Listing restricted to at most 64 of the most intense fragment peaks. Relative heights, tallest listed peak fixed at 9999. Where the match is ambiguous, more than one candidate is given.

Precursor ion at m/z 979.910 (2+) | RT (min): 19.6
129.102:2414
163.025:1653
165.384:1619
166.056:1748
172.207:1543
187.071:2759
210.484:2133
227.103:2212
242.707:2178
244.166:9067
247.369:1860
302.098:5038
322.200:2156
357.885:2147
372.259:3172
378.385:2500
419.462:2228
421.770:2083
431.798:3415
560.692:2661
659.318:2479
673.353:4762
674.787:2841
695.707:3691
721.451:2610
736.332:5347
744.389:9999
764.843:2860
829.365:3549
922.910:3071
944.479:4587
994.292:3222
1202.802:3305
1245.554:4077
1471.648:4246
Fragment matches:
244.166 y2
372.259 y3
673.353 y6
744.389 y7
944.479 y9
1245.554 y12
1471.648 y14
736.332 y14(2+)
764.843 y15(2+)
829.365 y16(2+)
187.071 b2
302.098 b3
129.102 y1-18
227.103 int PE
Shortlist:
1. DADEGPEGDEAEAGEDKPK (99%)
Modified residues: none; Theoretical neutral mass: 1957.8025 Da; Share of listed intensity explained: 56%; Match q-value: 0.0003; Protein match: Chaperone protein HtpG (htpG, A0A2K8U5H4); Species: Candidatus Thiodictyon; Precursor neutral mass: 1957.805 Da; Residues the ladder does not order: D1-A2, P6-E7, G8-E10, A11-E12, G14-D16, P18-K19

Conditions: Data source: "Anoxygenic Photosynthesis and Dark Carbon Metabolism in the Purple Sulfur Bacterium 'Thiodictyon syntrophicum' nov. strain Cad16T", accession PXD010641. The sample was obtained from Candidatus Thiodictyon syntrophicum str. Cad16. Protein digestion was performed with trypsin. How were the spectra acquired? On Q Exactive, using HCD.